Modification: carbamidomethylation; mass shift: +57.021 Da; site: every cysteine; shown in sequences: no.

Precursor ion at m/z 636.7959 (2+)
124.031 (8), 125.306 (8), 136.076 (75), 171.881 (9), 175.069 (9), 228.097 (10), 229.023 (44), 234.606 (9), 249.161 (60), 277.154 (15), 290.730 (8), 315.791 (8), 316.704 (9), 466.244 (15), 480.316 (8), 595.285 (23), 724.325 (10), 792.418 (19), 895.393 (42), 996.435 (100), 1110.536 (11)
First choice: YLTGNEEAYGR (99%)
Modified residues: none; Molecular formula: C55H81N15O20; Bonds covered: 5 of 10; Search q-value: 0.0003; Protein: Protein FAM171B (FAM171B, Q6P995); Protein positions: 514-524; Neutral mass: 1271.577 Da; Order not shown by the fragments: Y1-L2, G4-N5, A8-R11
Peak annotations: 466.244 is y4; 595.285 is y5; 724.325 is y6; 895.393 is y8; 996.435 is y9; 277.154 is b2; 249.161 is a2; 136.076 is immonium Y

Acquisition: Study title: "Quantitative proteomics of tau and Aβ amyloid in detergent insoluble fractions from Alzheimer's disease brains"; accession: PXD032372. The sample under study is from Homo sapiens. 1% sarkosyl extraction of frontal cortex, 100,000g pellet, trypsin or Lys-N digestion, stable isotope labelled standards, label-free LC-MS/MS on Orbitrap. The sample: material: frontal cortex; clinical group: Alzheimer's disease. Enzymatic digestion was performed using trypsin. The peptide ions were fragmented by HCD; the mass spectrometer was Orbitrap Eclipse.